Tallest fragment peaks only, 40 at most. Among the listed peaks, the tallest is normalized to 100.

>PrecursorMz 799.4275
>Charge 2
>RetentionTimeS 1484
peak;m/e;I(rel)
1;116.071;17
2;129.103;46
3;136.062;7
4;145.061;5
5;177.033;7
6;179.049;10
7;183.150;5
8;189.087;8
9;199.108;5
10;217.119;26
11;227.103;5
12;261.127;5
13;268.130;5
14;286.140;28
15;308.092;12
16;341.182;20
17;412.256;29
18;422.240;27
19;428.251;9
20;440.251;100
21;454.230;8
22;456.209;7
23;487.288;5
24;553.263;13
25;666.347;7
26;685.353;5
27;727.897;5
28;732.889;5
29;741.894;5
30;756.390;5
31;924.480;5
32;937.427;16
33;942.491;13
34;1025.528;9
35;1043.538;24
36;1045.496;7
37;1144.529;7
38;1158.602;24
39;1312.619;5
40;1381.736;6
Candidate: [Gln->pyro-Glu]-QTKVPETTQKASVTP
Estimated probability: 0.90
Lower-ranked matches: none close
Theoretical neutral mass: 1596.8359 Da
Bond coverage: 5 of 14
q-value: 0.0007
Organism: Mus musculus
Residues the ladder does not order: Q1-K3, P5-E6, T7-V13
Peaks accounted for:
ion	m/z
y1	116.071
y2	217.119
y11	1158.602
b3	341.182
b4	440.251
b6	666.347
b13	1381.736
b14^2+	741.894
y2-H2O	199.108
y10-H2O	1043.538
b4-H2O	422.240
b14-H2O^2+	732.889
a4	412.256
int. PE	227.103
int. PETTQK	685.353

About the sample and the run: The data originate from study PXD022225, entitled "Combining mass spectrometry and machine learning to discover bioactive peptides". In terms of species, the sample is from Mus musculus. Protease digestion: not performed. Ions fragmented via HCD.